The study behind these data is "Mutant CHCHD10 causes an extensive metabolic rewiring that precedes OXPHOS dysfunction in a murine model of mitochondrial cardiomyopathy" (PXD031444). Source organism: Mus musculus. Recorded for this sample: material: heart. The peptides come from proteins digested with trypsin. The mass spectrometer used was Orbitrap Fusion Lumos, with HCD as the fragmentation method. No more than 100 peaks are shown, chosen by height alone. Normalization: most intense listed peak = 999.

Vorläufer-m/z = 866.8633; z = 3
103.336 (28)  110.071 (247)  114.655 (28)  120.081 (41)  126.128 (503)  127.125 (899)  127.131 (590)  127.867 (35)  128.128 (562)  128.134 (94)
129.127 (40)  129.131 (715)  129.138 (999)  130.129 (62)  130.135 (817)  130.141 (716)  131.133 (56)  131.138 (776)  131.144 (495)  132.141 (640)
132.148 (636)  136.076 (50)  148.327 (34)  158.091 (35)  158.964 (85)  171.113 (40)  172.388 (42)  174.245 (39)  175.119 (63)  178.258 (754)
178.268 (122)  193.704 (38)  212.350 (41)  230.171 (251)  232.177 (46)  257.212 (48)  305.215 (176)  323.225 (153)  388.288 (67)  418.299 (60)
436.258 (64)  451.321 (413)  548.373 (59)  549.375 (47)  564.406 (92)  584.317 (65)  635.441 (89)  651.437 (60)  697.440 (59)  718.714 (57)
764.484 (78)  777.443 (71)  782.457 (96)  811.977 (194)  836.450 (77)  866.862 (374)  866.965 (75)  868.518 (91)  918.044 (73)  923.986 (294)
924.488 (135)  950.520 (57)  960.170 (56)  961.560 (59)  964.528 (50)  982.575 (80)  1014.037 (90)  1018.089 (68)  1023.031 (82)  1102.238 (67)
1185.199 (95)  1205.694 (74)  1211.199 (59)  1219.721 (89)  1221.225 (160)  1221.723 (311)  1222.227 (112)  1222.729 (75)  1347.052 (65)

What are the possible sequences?
SK(tmtpro)QEALK(tmtpro)NDLVEALK(tmtpro)
Estimated confidence: secure, 99%

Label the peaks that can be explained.
126.128 [tag reporter], 127.125 [tag reporter], 127.131 [tag reporter], 128.128 [tag reporter], 128.134 [tag reporter], 129.127 [tag reporter], 129.131 [tag reporter], 129.138 [tag reporter], 130.129 [tag reporter], 130.135 [tag reporter], 130.141 [tag reporter], 131.133 [tag reporter], 131.138 [tag reporter], 131.144 [tag reporter], 132.141 [tag reporter], 132.148 [tag reporter], 305.215 [intact tag], 451.321 [y(1)+], 564.406 [y(2)+], 635.441 [y(3)+], 697.440 [b(7)++], 764.484 [y(4)+], 777.443 [b(4)+], 811.977 [b(9)++], 866.862 [p+++], 868.518 [b(10)++], 918.044 [b(11)++], 961.560 [b(6)+], 982.575 [b(12)++], 1018.089 [b(13)++], 1205.694 [y(8)+]

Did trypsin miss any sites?
No cut occurred after K2 and K7, so the count is 2.

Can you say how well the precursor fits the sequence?
The theoretical m/z is 866.8597, which gives an error of +4.1 ppm.

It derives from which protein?
Isoform 2 of F-actin-capping protein subunit beta (Capzb, P47757-2), residues 253 to 267; the same sequence is also encoded elsewhere (other genes: 2).

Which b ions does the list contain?
b4, b6, b7, b9, b10, b11, b12 and b13.